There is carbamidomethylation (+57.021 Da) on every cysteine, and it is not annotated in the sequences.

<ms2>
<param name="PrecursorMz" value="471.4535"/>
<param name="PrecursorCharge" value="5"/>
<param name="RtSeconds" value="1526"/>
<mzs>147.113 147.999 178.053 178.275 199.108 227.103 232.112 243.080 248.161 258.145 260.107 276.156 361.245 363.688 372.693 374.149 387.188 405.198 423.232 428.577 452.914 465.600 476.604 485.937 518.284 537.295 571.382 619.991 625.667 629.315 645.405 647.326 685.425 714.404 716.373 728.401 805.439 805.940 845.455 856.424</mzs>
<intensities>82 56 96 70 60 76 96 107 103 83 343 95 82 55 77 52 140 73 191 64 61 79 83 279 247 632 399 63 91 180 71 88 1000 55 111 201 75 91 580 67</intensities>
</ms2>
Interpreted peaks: 147.113 -> y1 | 199.108 -> internal PE-CO | 227.103 -> internal PE | 258.145 -> y2-H2O | 276.156 -> y2 | 363.688 -> y6-H2O²⁺ | 372.693 -> y6²⁺ | 387.188 -> y3-H2O | 405.198 -> y3 | 452.914 -> b11³⁺ | 485.937 -> b12³⁺ | 518.284 -> y4 | 537.295 -> b14³⁺ | 629.315 -> y5-H2O | 647.326 -> y5 | 728.401 -> b12²⁺ | 805.439 -> b14²⁺ | 805.940 -> b14²⁺ M+1 | 845.455 -> b15-NH3²⁺
Interpretation: IQRDVSHNHRLVPGPELEEK (0.90)
PTMs: none; Calculated mass: 2352.2298 Da; Mass error: +0.5 ppm; Share of listed intensity explained: 49%; Cleavages seen: 8 of 19; Protein match: SRC kinase signaling inhibitor 1 (SRCIN1, Q9C0H9); Position in protein: 743-762; Protein's organism: Homo sapiens; Neutral mass: 2352.231 Da; Residues the ladder does not order: I1-L11, P13-G14

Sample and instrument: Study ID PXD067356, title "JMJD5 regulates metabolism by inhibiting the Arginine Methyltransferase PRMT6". The study's record names Homo sapiens and Mus musculus. Sample conditions: genotype: JMJD5 wild type. Protein cleavage by trypsin. Instrument = Orbitrap Fusion Lumos; fragmentation = HCD.